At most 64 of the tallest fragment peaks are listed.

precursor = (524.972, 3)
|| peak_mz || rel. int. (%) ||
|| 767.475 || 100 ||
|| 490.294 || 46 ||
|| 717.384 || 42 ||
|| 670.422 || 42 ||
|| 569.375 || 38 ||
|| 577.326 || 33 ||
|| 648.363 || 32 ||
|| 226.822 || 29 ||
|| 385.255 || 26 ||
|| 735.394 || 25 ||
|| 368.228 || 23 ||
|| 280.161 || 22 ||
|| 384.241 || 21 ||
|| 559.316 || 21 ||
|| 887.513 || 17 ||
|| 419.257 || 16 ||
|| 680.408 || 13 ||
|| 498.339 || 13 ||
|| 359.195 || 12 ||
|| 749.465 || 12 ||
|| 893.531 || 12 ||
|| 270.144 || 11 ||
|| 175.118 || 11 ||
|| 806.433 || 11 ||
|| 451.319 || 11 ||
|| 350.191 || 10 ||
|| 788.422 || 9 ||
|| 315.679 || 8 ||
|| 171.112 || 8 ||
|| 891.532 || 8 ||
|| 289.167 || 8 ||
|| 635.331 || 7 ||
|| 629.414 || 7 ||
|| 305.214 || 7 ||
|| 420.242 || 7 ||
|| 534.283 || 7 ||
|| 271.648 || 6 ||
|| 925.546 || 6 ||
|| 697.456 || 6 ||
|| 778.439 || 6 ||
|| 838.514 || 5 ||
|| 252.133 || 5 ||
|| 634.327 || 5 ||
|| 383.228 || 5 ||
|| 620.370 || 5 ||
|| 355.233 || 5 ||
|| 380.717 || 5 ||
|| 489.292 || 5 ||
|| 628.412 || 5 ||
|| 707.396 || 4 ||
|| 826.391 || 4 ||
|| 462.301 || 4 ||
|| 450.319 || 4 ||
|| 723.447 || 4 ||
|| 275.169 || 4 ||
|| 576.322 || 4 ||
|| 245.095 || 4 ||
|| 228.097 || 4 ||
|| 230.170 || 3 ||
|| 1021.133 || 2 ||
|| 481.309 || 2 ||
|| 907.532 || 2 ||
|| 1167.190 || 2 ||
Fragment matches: 175.118 -> y1 +R, 385.255 -> y3 +PL, 498.339 -> y4 +L, 569.375 -> y5 +A, 670.422 -> y6 +T, 767.475 -> y7 +P, 384.241 -> y7(2+), 838.514 -> y8 +A, 925.546 -> y9 +S, 419.257 -> b1 +[+304.2071]-N, 490.294 -> b2 +A, 577.326 -> b3 +S, 648.363 -> b4 +A, 735.394 -> b5 +S, 806.433 -> b6 +A, 368.228 -> y3-17, 481.309 -> y4-17, 749.465 -> y7-18, 907.532 -> y9-18, 559.316 -> b3-18, 717.384 -> b5-18, 788.422 -> b6-18, 462.301 -> a2, 620.370 -> a4, 707.396 -> a5, 778.439 -> a6, 252.133 -> internal APT-18, 270.144 -> internal APT, 383.228 -> internal PTAL, 305.214 -> intact tag
Suggested sequence: [+304.2071]-NASASAPTALPLR, probability 0.99
Modifications: a TMTpro tag on the N-terminus
Elemental formula: C62[13C]7H118N18[15N]2O21
Calculated mass: 1571.8956 Da
Explained intensity: 70%
Bond coverage: 11 of 12
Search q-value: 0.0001
Measured neutral mass: 1571.894 Da
Residues the ladder does not order: P11-L12

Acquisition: Peptides were produced with trypsin as the protease. Spectra from Orbitrap Fusion Lumos.